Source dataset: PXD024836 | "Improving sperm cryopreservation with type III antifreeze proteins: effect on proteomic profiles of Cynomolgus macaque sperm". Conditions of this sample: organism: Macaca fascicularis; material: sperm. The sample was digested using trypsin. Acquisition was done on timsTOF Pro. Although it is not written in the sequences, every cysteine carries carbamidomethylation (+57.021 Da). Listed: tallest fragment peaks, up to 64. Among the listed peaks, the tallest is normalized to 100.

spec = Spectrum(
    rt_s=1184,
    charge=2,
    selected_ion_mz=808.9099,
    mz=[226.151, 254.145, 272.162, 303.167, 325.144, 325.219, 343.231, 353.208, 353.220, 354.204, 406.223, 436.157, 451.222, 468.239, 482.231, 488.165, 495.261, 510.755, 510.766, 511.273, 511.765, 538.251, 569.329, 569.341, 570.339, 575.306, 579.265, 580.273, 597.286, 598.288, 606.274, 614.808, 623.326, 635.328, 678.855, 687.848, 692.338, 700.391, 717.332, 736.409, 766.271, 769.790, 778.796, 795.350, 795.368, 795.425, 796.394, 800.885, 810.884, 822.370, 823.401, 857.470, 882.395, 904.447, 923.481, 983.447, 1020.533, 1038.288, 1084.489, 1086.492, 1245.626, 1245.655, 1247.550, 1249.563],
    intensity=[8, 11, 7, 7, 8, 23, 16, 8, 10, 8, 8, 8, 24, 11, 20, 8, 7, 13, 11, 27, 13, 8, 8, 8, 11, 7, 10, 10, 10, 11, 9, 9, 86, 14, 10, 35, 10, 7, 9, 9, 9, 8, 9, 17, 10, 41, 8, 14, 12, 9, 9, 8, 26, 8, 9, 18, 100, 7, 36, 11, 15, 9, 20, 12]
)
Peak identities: {"y5": 569.341, "y7 +PE": 795.425, "y8 +Q": 923.481, "y9 +P": 1020.533, "y9++": 510.766, "y11 +PQ": 1245.655, "y11++": 623.326, "y12++ +E": 687.848, "b5": 597.286, "y3-NH3": 354.204, "y11-NH3++": 614.808, "y12-H2O++": 678.855, "b4-H2O": 451.222, "b5-H2O": 579.265, "int(IEPQ)": 468.239}
Peptide: EIEPQPQPEPTPVR, 90%
Chemical formula: C71H113N19O24
Share of listed intensity explained: 40%
Order not fixed by the main ion series: E1-I2, P4-Q5, P8-E9, P10-R14